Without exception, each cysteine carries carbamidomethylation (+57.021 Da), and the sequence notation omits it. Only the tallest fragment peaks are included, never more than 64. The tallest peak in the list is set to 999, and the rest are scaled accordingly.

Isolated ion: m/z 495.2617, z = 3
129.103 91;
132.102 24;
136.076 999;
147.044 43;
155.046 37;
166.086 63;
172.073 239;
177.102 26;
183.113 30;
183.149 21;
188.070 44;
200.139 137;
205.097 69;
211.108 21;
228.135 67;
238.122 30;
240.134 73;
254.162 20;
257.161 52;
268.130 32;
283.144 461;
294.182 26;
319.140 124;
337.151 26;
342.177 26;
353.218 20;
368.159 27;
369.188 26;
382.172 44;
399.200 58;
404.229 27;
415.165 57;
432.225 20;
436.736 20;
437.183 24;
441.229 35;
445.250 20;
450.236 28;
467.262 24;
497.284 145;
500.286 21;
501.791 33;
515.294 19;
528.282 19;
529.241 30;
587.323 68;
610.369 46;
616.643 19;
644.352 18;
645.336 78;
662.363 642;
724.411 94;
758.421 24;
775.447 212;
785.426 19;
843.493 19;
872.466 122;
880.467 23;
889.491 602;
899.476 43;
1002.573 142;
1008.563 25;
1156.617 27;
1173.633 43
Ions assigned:
166.086,y1 +F
294.182,y2 +K
662.363,y5 +PRD
775.447,y6 +L
889.491,y7 +N
445.250,y7++
1002.573,y8 +I
501.791,y8++
1173.633,y10 +GN
587.323,y10++
368.159,b3 +YFG
644.352,y5-H2O
645.336,y5-NH3
758.421,y6-NH3
872.466,y7-NH3
436.736,y7-NH3++
1156.617,y10-NH3
283.144,a2
172.073,int(GN)
177.102,int(FG-CO)
200.139,int(NI-CO)
205.097,int(FG)
228.135,int(NI)
254.162,int(PR)
319.140,int(FGN)
342.177,int(NIN)
369.188,int(PRD)
399.200,int(GNIN)
432.225,int(FGNI)
497.284,int(PRDK)
136.076,Imm-Y
Sequence: YFGNINLPRDKF
P(correct): 99%
Chemical formula: C70H102N18O18 | Error: +0.9 ppm | Bond coverage: 8 of 11 | Protein: Lupus La protein (ssb-1, O01806) | Location: 23-34 | Taxon: Caenorhabditis elegans

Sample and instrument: Sample organism: Caenorhabditis elegans. Sample details: strain: syp-4::ha(ie29); gfp::cosa-1(meIs8); genotype: HA-tagged SYP-4, GFP-tagged COSA-1; material: meiotic nuclei from germline; time: young adult (48 hours after L1); medium: peptone-enriched nematode growth medium with E. coli OP50; treatment: bait: anti-HA antibody (SYP-4::HA); extract: anti-HA immunoprecipitation, in-gel digestion. Enzyme used for proteolysis: chymotrypsin.